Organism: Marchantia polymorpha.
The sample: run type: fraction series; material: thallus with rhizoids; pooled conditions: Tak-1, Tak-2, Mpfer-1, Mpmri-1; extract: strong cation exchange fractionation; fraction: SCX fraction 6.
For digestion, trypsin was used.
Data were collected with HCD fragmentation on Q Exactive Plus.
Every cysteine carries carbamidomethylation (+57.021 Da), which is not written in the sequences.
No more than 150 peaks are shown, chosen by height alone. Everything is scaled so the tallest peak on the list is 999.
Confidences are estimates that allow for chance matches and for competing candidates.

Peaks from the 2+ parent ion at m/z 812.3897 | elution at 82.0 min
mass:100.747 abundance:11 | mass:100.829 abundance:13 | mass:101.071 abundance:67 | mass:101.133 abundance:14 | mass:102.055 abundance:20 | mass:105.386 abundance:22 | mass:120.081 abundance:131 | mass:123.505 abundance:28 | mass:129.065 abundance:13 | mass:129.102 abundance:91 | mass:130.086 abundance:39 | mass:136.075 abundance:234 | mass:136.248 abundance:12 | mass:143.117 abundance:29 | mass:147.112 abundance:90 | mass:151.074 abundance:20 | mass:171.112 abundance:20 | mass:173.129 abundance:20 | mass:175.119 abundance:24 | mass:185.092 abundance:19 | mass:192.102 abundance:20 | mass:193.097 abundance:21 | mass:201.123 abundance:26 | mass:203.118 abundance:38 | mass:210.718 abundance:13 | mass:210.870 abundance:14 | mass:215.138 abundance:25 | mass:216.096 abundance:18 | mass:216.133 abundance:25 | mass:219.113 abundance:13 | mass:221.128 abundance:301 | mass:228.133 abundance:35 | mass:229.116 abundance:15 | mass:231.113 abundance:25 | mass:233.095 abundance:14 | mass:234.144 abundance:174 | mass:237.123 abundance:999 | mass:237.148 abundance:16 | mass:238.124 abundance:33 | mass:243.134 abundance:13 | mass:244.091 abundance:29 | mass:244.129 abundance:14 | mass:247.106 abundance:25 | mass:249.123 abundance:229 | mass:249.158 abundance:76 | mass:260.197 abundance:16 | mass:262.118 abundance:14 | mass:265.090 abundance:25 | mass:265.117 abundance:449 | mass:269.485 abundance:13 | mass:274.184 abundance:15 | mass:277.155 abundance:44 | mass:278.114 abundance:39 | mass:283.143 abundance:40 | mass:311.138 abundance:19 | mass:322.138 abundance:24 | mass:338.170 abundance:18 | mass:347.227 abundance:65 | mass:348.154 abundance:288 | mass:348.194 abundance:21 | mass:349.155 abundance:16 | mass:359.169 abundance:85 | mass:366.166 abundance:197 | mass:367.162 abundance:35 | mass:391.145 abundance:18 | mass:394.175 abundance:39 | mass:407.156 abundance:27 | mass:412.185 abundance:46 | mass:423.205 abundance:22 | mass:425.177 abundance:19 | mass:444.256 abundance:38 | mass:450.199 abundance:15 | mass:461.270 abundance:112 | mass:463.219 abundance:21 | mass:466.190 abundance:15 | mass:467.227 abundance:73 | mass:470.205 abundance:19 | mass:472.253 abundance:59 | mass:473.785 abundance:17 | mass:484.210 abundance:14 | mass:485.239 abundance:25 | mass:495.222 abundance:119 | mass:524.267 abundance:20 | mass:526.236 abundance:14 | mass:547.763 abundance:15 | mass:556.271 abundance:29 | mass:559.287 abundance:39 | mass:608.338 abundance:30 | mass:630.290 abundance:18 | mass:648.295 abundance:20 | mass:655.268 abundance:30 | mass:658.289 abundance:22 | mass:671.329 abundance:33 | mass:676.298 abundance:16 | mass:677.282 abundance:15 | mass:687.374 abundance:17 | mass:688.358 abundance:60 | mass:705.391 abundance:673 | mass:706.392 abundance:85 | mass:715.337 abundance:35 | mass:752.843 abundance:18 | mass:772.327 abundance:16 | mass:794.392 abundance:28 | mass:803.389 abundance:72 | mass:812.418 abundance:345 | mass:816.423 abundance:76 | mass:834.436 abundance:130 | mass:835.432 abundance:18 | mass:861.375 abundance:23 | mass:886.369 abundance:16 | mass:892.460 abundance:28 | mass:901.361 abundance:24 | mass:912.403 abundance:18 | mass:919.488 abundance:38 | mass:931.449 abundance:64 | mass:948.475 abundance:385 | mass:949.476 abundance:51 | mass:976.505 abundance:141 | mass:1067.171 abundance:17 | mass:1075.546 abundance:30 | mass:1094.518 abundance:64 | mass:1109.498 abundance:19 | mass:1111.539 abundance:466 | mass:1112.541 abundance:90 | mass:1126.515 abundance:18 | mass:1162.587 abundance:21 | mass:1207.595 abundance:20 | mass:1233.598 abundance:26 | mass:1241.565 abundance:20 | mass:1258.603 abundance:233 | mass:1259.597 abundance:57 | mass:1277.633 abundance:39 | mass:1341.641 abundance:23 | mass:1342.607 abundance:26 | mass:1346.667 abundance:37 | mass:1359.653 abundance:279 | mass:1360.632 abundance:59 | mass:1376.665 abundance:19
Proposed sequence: TYTFYNEPFNLSK
Chance of being right: 0.99
Modified residues: none | Monoisotopic mass: 1622.7617 Da | Precursor error: +2.0 ppm | Taxon: Marchantia polymorpha | Observed mass: 1622.765 Da
Labelled peaks: 147.112 y1, 234.144 y2, 347.227 y3, 461.270 y4, 608.338 y5, 705.391 y6, 834.436 y7, 948.475 y8, 1111.539 y9, 556.271 y9^2, 1258.603 y10, 1359.653 y11, 265.117 b2, 366.166 b3, 676.298 b5, 129.102 y1-18, 130.086 y1-17, 216.133 y2-18, 687.374 y6-18, 688.358 y6-17, 816.423 y7-18, 931.449 y8-17, 1094.518 y9-17, 547.763 y9-17^2, 1341.641 y11-18, 671.329 y11-18^2, 247.106 b2-18, 348.154 b3-18, 495.222 b4-18, 658.289 b5-18, 772.327 b6-18, 237.123 a2, 338.170 a3, 173.129 int LS-28, 201.123 int LS, 216.096 int NE-28, 228.133 int NL, 244.091 int NE, 262.118 int FN, 278.114 int YN, 283.143 int FY-28, 311.138 int FY, 359.169 int PFN, 394.175 int YTF-18, 407.156 int YNE, 412.185 int YTF, 472.253 int PFNL, 559.287 int PFNLS, 102.055 imm(E), 120.081 imm(F), 136.075 imm(Y), 238.124 a2 iso1, 349.155 b3-18 iso1, 706.392 y6 iso1, 835.432 y7 iso1, 949.476 y8 iso1, 1112.541 y9 iso1, 1259.597 y10 iso1
Another precursor seems to contribute: TFVDSVGPANITEFK (2+), giving 249.123 b2, 463.219 b4, 524.267 y4, 803.389 b8, 919.488 y8, 976.505 y9, 1277.633 y12